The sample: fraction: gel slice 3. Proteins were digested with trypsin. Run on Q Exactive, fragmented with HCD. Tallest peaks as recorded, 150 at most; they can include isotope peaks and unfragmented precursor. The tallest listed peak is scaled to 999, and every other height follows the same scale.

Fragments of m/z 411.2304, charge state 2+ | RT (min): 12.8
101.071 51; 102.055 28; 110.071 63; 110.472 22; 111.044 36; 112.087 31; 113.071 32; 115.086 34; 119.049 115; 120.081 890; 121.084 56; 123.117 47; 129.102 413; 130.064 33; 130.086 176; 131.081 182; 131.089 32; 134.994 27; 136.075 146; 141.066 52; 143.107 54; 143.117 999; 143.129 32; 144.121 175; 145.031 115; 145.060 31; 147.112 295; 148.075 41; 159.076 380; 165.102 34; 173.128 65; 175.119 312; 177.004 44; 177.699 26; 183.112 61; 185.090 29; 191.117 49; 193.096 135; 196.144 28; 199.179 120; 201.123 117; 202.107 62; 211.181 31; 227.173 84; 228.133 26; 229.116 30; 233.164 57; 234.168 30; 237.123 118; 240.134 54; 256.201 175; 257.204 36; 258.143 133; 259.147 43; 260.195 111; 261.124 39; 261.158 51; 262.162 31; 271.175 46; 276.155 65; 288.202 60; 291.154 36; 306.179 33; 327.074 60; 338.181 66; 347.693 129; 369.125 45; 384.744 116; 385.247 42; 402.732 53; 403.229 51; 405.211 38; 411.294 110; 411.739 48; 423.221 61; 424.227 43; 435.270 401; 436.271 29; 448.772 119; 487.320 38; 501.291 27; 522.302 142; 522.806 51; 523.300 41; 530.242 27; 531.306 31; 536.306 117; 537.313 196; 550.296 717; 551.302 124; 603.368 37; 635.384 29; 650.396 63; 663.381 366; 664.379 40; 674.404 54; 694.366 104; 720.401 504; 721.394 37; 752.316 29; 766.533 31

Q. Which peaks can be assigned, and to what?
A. 112.087 -> immonium R-NH3, 120.081 -> immonium F, 121.084 -> immonium F+i, 131.081 -> a2, 141.066 -> b2-H2O, 159.076 -> b2, 175.119 -> y1, 271.175 -> y2-NH3, 288.202 -> y2, 435.270 -> y3, 436.271 -> y3+i, 550.296 -> y4, 551.302 -> y4+i, 663.381 -> y5, 664.379 -> y5+i, 720.401 -> y6

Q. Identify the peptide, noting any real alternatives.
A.
1. TGLDFIR (0.99)